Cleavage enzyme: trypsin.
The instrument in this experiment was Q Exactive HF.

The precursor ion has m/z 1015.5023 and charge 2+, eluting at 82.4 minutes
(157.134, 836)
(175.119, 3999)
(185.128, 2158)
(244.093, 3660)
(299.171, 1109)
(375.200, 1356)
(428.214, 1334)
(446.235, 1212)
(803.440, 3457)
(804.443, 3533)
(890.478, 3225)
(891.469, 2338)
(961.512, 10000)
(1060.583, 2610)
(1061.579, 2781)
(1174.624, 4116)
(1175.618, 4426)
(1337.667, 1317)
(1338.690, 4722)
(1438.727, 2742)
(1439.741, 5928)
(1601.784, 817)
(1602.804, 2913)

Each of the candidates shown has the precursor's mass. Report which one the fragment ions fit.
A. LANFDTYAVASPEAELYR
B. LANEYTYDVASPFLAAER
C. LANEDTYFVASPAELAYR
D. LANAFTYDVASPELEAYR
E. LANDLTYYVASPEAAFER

B (LANEYTYDVASPFLAAER). How many b and y ions does each candidate match? 4 for A, 14 for B, 5 for C, 3 for D and 3 for E.

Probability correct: 0.95
Assignments: y9 (961.512), y13 (1439.741), y12 (1338.690), y11 (1175.618), y1 (175.119), internal NE (244.093), y7 isotope (804.443), y7 (803.440), y8 (890.478), y14 (1602.804), y10 isotope (1061.579), y10 (1060.583), b2 (185.128), y3 (375.200), b4 (428.214), y4 (446.235), b3 (299.171), a2 (157.134)